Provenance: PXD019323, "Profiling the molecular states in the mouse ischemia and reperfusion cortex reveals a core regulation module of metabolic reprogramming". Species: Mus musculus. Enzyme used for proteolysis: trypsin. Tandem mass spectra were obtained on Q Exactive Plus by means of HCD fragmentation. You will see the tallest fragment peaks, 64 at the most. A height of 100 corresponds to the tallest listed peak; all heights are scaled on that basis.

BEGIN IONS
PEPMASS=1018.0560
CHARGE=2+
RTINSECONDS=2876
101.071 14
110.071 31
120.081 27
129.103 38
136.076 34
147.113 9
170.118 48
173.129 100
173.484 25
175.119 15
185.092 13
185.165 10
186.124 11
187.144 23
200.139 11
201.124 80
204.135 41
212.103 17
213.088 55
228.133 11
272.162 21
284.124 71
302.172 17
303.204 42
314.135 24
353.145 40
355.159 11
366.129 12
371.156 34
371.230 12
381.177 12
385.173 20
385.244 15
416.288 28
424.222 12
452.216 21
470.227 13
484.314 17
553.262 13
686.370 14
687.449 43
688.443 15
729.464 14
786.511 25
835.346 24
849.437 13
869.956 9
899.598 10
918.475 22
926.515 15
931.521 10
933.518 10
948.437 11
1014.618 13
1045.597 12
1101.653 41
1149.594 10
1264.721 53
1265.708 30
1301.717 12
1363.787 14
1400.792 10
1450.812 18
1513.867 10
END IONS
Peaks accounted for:
147.11  y1
204.14  y2
303.20  y3
416.29  y4
687.45  y6
786.51  y7
899.60  y8
1014.62  y9
1101.65  y10
1264.72  y11
1363.79  y12
1450.81  y13
201.12  b2
302.17  b3
129.10  y1-H2O
186.12  y2-H2O
173.13  a2
284.12  int(PDA)
314.14  int(TPD)
366.13  int(YSD)
371.16  int(PDAS)
371.23  int(VGK[+86.0368])
385.17  int(TPDA)
385.24  int(GK[+86.0368]I)
470.23  int(PDASV)
484.31  int(IVGK[+86.0368])
136.08  imm(Y)
Hits: {"TVTPDASVYSDIVGK[+86.0368]IVGK": "90%"}
Modified residues: hydroxyisobutyrylation on K15
Formula: C91H151N21O31
Error: +4.4 ppm
Source protein: TBC1 domain family member 24 (Tbc1d24, Q3UUG6)
Protein positions: 66-84
Observed mass: 2034.097 Da
Residues whose order the peaks leave open: T1-V2, P4-A6, G14-K15